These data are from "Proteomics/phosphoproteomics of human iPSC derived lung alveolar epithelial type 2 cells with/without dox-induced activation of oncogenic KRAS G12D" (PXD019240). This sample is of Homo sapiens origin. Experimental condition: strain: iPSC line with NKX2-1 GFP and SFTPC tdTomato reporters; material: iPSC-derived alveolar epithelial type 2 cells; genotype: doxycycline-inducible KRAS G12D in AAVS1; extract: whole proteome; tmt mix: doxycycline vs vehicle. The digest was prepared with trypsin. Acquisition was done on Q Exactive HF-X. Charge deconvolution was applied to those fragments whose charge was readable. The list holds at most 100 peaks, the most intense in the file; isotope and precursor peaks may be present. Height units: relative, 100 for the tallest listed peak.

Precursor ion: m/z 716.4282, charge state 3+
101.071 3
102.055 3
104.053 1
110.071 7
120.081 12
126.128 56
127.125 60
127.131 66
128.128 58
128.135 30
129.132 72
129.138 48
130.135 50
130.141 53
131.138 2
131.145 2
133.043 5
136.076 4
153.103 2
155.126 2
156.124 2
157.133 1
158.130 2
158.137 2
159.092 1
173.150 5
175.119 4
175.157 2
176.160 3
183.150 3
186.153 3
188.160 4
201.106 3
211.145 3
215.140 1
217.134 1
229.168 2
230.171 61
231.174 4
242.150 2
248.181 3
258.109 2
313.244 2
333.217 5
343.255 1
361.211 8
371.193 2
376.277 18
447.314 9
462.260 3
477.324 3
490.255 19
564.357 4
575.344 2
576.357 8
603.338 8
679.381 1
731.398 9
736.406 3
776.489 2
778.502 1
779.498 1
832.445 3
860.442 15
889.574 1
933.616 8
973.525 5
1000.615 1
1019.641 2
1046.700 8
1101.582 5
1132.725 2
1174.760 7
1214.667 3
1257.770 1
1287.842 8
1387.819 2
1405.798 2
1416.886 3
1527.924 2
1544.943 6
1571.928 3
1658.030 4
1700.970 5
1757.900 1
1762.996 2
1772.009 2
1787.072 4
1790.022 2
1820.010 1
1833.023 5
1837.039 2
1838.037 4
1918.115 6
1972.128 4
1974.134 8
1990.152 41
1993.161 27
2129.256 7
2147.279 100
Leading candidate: (tmt)-MELQEIQLK(tmt)EAK(tmt) [50%]; else (tmt)-MEIQEIQLK(tmt)EAK(tmt) [50%]
Neutral mass: 2146.263 Da
Peak assignments for the first candidate:
m/z 101.071: imm(Q)
m/z 102.055: imm(E)
m/z 104.053: imm(M)
m/z 126.128: reporter ion
m/z 127.125: reporter ion
m/z 127.131: reporter ion
m/z 128.128: reporter ion
m/z 128.135: reporter ion
m/z 129.132: reporter ion
m/z 129.138: reporter ion
m/z 130.135: reporter ion
m/z 130.141: reporter ion
m/z 131.138: reporter ion
m/z 131.145: reporter ion
m/z 230.171: whole tag
m/z 231.174: whole tag 13C
m/z 333.217: a1
m/z 361.211: b1
m/z 371.193: ELQ internal
m/z 376.277: y1
m/z 447.314: y2
m/z 462.260: a2
m/z 490.255: b2
m/z 575.344: a3
m/z 576.357: y3
m/z 603.338: b3
m/z 731.398: b4
m/z 832.445: a5
m/z 860.442: b5
m/z 933.616: y4
m/z 973.525: b6
m/z 1046.700: y5
m/z 1101.582: b7
m/z 1174.760: y6
m/z 1214.667: b8
m/z 1287.842: y7
m/z 1416.886: y8
m/z 1527.924: y9-NH3
m/z 1544.943: y9
m/z 1571.928: b9
m/z 1658.030: y10
m/z 1700.970: b10
m/z 1772.009: b11
m/z 1787.072: y11
m/z 2147.279: p